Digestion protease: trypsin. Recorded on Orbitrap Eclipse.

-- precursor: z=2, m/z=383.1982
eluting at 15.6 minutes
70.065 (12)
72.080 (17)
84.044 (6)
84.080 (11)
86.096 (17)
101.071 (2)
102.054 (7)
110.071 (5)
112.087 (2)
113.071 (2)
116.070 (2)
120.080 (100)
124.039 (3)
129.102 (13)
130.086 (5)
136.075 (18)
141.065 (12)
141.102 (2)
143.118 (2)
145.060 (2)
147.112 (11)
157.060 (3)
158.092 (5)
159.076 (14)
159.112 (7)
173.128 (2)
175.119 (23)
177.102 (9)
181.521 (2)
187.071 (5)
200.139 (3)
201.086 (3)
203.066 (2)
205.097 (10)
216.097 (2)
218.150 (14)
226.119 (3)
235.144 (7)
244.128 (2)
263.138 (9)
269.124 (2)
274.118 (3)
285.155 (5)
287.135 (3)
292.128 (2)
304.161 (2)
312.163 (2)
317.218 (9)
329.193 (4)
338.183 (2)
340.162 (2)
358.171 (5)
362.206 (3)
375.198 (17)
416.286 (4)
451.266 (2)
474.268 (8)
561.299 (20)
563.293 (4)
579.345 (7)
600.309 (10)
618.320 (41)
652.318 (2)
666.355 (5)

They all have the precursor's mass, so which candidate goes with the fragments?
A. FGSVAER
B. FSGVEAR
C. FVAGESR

A, which is FGSVAER. b and y ions with a match: 8 for A, 5 for B and 3 for C.

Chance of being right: 0.99
Annotation: Imm-V at 72.08; Imm-E-H2O at 84.04; Imm-E at 102.05; Imm-R-NH3 at 112.09; Imm-F at 120.08; internal GS at 145.06; y1-NH3 at 158.09; y1 at 175.12; a2 at 177.10; internal AE at 201.09; b2 at 205.10; internal GSV-H2O at 226.12; internal GSV at 244.13; b3-H2O at 274.12; y2-NH3 at 287.14; b3 at 292.13; y2 at 304.16; y3-NH3 at 358.17; y3 at 375.20; y4 at 474.27; y5 at 561.30; y6-H2O at 600.31; y6 at 618.32